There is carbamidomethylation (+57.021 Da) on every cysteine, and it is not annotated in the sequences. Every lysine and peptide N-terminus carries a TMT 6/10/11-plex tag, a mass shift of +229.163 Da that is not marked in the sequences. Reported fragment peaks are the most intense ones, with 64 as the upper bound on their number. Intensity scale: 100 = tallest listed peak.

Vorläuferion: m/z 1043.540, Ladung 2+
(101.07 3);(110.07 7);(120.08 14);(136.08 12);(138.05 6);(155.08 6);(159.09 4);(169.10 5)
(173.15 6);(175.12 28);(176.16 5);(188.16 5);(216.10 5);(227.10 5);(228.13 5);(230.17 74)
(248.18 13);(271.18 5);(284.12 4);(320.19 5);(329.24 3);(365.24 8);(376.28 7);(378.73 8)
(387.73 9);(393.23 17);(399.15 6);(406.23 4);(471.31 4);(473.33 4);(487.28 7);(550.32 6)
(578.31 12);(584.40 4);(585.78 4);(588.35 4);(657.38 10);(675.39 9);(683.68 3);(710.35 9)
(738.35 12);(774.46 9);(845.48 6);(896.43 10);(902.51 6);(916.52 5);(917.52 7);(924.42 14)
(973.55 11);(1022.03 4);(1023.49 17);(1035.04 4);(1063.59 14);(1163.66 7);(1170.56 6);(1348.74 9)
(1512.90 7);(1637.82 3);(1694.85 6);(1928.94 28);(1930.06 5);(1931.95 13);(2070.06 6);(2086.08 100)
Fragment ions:
101.07	imm. Q
120.08	imm. F
136.08	imm. Y
159.09	imm. W
175.12	y1
230.17	cleaved tag
271.18	y2-NH3
365.24	a1
393.23	b1
550.32	a3
578.31	b3
710.35	a4
738.35	b4
845.48	y8
896.43	a5
916.52	y9
924.42	b5
1023.49	b6
1063.59	y10
1170.56	b7
1348.74	y12
2086.08	precursor
Peptide: YGQCWVFAGTLNTALR (confident)
Modified residues: only the fixed ones; Elemental formula: C92[13C]4H145N24[15N]O25S; Theoretical neutral mass: 2085.0669 Da; Bonds covered: 8 of 15; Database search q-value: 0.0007; Species: Homo sapiens; Measured neutral mass: 2085.065 Da

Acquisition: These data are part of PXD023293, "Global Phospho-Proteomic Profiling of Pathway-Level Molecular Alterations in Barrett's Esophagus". Sample organism: Homo sapiens. Experimental condition: material: esophageal biopsy; multiplexed: Barrett's esophagus, paired adjacent normal and non-Barrett's control biopsies. The peptides result from digestion with trypsin. Acquisition instrument: Q Exactive HF-X. The peak lists were processed by MaxQuant, which moves fragments of known charge to their 1+ m/z.